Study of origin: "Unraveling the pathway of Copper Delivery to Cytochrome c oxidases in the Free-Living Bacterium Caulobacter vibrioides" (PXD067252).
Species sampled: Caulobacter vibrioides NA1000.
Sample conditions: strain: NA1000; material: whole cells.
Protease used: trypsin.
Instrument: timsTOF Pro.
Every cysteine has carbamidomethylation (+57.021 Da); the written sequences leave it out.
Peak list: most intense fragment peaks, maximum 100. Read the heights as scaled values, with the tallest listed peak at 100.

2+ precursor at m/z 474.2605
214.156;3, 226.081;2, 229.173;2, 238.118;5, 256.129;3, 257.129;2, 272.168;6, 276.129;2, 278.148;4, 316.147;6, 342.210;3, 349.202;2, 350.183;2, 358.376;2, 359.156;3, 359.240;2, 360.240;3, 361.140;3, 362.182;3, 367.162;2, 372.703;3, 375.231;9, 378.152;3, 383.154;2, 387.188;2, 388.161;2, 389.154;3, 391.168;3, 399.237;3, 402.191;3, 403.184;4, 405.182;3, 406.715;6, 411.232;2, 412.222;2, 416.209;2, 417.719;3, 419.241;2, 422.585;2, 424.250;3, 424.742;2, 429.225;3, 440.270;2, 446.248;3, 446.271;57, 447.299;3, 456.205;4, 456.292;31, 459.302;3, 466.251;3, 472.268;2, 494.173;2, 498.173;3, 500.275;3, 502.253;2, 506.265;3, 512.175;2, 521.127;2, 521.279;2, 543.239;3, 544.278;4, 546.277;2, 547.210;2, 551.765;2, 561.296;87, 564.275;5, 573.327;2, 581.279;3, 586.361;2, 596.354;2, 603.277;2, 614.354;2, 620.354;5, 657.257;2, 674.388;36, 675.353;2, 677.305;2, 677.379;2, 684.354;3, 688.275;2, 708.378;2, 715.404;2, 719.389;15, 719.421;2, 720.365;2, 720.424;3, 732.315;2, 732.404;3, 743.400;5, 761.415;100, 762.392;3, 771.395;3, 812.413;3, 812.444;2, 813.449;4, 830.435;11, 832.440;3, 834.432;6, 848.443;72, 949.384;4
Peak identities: {"761.415": "y7", "561.296": "y5", "848.443": "y8", "446.271": "y4", "674.388": "y6", "830.435": "y8-H2O", "375.231": "y3", "316.147": "int. SLD", "743.400": "y7-H2O", "544.278": "y5-NH3", "403.184": "int. SSLD", "256.129": "b3-H2O", "372.703": "y7-NH3++", "416.209": "y8-NH3++", "502.253": "b5", "387.188": "int. SLDA"}
Best candidate: VSSLDASLR
Match probability: 0.99
Error: -2.0 ppm
Share of listed intensity explained: 60%
Bond coverage: 6 of 8
From protein: Intermediate filament-like cell shape determinant creS (creS, A0A0H3CD98)
Neutral mass: 946.506 Da
Order not fixed by the main ion series: S7-R9